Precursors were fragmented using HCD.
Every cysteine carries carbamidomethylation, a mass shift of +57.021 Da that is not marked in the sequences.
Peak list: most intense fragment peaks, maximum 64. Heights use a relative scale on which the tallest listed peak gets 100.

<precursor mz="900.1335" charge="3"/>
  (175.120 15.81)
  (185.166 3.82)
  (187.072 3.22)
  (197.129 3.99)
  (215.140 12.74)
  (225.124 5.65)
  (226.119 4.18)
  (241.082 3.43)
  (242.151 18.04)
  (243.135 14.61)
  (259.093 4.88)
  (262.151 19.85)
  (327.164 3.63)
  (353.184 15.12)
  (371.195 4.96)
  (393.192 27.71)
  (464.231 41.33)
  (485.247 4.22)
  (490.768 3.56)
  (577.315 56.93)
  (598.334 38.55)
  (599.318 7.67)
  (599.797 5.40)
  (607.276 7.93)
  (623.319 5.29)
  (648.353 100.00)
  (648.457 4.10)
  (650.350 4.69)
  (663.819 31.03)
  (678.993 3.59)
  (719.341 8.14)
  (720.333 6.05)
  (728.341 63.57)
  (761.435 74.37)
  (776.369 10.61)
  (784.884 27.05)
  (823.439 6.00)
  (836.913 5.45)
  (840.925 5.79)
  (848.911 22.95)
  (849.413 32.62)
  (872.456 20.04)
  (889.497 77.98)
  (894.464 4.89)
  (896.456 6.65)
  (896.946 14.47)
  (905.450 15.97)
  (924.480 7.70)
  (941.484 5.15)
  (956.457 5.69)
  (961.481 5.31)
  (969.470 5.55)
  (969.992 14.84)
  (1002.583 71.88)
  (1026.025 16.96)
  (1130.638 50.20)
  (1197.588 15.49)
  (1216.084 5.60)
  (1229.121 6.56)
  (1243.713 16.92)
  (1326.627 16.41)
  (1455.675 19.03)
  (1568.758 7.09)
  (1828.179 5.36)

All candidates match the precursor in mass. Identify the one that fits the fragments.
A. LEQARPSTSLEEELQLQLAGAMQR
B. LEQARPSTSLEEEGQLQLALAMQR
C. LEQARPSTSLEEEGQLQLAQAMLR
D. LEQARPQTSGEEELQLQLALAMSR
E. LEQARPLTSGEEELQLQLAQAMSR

Answer: D

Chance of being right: 99%
What each peak is:
y6 648.353
y8 889.497
y7 761.435
y9 1002.583
b13²⁺ 728.341
y5 577.315
y10 1130.638
y4 464.231
b5 598.334
b15²⁺ M+1 849.413
b12²⁺ 663.819
y3 393.192
b14²⁺ 784.884
b15²⁺ 848.911
y8-NH3 872.456
y2 262.151
b13 1455.675
LQ internal 242.151
b18²⁺ 1026.025
y11 1243.713
b12 1326.627
b16²⁺ 905.450
y1 175.120
b11 1197.588
b3-H2O 353.184
b2 243.135
b16-NH3²⁺ 896.946
a2 215.140
b14-NH3²⁺ 776.369
b13-H2O²⁺ 719.341
b8 924.480
b14 1568.758
b16-H2O²⁺ 896.456
b7 823.439
b2-H2O 225.124
b3 371.195
p-NH3³⁺ 894.464
EE internal 259.093
EQAR internal 485.247
PQ internal 226.119
PQT internal 327.164
EE-H2O internal 241.082
GE internal 187.072